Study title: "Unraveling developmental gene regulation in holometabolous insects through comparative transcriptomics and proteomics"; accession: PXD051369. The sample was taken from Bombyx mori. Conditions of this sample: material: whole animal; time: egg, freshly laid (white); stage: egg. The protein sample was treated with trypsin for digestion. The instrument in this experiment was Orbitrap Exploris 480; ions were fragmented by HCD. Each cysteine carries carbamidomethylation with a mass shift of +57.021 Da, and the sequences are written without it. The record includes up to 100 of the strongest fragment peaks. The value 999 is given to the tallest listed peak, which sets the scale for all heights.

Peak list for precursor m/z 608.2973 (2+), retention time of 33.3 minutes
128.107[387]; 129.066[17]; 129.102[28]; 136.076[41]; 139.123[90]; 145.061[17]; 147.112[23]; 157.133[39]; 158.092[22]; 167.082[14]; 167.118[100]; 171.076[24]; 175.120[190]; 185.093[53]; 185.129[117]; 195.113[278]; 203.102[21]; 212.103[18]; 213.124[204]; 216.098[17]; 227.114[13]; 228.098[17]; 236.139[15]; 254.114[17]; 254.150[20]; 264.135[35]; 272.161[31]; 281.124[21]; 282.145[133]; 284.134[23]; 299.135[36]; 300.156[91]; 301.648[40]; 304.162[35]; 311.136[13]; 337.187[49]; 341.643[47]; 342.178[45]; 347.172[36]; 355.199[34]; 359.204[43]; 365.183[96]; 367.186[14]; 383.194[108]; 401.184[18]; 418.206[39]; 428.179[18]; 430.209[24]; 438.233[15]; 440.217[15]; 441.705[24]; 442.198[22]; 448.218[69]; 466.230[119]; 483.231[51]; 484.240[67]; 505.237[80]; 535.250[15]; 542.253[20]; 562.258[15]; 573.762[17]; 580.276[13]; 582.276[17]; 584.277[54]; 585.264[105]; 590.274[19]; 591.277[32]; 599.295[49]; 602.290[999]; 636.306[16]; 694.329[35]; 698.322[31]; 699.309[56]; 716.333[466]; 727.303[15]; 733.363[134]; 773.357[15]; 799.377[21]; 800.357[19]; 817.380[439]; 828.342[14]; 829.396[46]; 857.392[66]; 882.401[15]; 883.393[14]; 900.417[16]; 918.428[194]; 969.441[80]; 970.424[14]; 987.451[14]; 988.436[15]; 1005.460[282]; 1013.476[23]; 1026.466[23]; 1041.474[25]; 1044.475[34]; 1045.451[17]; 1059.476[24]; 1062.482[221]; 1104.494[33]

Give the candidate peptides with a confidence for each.
(-17.03)-QAGSRPNYPSR
Reliability: high, 99%

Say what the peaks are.
136.076 immonium Y
158.092 y1-NH3
175.120 y1
212.103 a3
342.178 y3-NH3
359.204 y3
367.186 y6^2+
483.231 b5
505.237 y4-NH3
599.295 parent-H2O^2+
636.306 y5
694.329 b7
716.333 y6-NH3
733.363 y6
829.396 a8
857.392 b8
1013.476 a10
1041.474 b10

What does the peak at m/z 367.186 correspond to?
The peak at m/z 367.186 belongs to y6^2+, i.e. the last 6 residues (PNYPSR), charge 2+.

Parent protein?
Clathrin light chain (A0A8R1WHL9), residues 196 to 206 (other genes whose proteins hold it: 1).

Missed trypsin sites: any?
No site was missed.

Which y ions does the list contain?
y1, y3, y5 and y6.